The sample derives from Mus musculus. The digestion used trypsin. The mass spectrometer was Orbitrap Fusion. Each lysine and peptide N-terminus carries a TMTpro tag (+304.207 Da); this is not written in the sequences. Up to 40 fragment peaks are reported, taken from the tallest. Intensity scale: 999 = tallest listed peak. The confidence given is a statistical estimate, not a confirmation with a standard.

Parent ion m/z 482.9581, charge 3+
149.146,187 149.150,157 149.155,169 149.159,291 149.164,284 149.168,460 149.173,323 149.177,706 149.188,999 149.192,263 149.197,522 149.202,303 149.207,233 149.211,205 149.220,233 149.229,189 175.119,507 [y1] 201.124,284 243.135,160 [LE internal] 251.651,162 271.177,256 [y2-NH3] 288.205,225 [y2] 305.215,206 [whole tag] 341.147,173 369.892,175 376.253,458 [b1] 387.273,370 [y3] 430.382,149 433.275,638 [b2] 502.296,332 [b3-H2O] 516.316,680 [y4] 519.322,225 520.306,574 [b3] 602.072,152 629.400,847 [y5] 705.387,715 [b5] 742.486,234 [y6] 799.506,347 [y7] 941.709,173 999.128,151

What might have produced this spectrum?
1. AGSQGLLEVLR, probability 99%

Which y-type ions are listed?
y1, y2, y3, y4, y5, y6 and y7.

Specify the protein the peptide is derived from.
Zinc transporter ZIP12 (Slc39a12, Q5FWH7), residues 37 to 47.